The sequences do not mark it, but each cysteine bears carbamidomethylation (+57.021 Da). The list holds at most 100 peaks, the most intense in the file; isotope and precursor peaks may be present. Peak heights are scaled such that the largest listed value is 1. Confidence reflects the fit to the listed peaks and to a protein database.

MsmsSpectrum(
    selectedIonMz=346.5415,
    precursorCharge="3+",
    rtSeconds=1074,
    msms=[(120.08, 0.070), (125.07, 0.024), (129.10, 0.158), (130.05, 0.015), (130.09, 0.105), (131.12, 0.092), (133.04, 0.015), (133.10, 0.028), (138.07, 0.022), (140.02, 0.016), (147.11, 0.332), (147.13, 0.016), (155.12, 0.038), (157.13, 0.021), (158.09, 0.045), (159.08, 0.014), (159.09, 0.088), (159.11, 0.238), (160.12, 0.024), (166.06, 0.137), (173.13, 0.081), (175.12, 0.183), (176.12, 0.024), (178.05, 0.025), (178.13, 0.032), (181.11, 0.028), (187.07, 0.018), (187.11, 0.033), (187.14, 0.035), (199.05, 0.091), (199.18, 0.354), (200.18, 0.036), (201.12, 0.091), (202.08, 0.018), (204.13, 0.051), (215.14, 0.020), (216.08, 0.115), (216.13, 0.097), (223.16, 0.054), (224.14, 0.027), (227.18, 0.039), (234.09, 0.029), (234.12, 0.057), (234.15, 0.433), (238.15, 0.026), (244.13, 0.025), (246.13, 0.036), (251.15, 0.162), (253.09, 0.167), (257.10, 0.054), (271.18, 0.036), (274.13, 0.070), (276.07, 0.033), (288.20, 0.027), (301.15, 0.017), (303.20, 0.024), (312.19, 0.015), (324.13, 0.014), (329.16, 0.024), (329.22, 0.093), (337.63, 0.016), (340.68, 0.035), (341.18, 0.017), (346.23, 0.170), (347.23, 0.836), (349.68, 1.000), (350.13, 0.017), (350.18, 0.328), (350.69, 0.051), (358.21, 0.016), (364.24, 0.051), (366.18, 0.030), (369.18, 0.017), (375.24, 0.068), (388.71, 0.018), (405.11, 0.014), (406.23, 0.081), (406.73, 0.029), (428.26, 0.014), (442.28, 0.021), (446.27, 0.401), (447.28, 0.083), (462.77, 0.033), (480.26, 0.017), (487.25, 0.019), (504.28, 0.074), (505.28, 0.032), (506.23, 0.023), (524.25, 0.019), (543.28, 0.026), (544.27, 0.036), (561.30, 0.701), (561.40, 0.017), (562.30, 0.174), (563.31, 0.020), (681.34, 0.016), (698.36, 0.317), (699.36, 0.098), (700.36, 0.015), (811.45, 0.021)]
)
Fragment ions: 175.12 -> y1, 288.20 -> y2, 504.28 -> y4, 561.30 -> y5, 698.36 -> y6, 349.68 -> y6^2+, 811.45 -> y7, 406.23 -> y7^2+, 462.77 -> y8^2+, 227.18 -> b2, 158.09 -> y1-NH3, 271.18 -> y2-NH3, 487.25 -> y4-NH3, 244.13 -> y4-NH3^2+, 543.28 -> y5-H2O, 544.27 -> y5-NH3, 681.34 -> y6-NH3, 340.68 -> y6-H2O^2+, 199.18 -> a2, 223.16 -> int LH-CO, 251.15 -> int LH, 364.24 -> int LLH, 176.12 -> y1 13C, 200.18 -> a2 13C, 341.18 -> y6-H2O^2+ 13C, 350.18 -> y6^2+ 13C, 350.69 -> y6^2+ 13C2, 406.73 -> y7^2+ 13C, 505.28 -> y4 13C, 562.30 -> y5 13C, 563.31 -> y5 13C2, 699.36 -> y6 13C, 700.36 -> y6 13C2
Top candidate: LLLHGSEIR (prob. 60%); LLLGHSEIR (prob. 15%)
Observed mass: 1036.603 Da

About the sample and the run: The sample originates from Homo sapiens. Protein digestion was performed with trypsin. Instrument used: Q Exactive HF. Fragmentation used: HCD.